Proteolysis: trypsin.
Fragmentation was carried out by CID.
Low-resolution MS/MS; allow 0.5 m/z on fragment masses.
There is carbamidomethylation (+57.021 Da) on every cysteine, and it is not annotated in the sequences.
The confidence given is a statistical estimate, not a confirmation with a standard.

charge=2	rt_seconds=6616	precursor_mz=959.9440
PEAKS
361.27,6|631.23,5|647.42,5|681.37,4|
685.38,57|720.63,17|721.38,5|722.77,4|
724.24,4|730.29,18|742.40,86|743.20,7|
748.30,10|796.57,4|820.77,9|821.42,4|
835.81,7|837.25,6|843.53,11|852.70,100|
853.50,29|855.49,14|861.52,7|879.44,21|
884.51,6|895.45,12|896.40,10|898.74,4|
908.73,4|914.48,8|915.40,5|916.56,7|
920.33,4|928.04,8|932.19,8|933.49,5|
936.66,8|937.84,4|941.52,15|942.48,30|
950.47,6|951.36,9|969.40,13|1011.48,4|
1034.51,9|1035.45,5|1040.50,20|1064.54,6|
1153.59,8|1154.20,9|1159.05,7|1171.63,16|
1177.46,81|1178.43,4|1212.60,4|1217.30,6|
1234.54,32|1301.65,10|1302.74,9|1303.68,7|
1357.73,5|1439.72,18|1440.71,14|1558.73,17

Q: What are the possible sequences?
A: [Acetyl]-SSESESVMANIGPNIGER
Probability correct: 0.99

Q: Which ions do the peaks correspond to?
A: 361.27 [y3], 631.23 [b6-H2O], 685.38 [y6], 730.29 [b7-H2O], 742.40 [y7], 743.20 [y7+i], 748.30 [b7], 855.49 [y8], 879.44 [b8], 895.45 [y17^2], 950.47 [b9], 969.40 [y9], 1040.50 [y10], 1064.54 [b10], 1153.59 [y11-H2O], 1171.63 [y11], 1177.46 [b11], 1178.43 [b11+i], 1234.54 [b12], 1357.73 [y13], 1558.73 [b15]

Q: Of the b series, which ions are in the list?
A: b7, b8, b9, b10, b11, b12 and b15.

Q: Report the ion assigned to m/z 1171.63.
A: m/z 1171.63 is due to y11, that is, the last 11 residues (MANIGPNIGER), charge 1+.

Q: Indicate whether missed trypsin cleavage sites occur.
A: The peptide contains none.

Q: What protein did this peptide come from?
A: Stress response protein nhaX (CGI_10005974, K1QG28), residues 2 to 19; number of other genes with the same peptide: 1.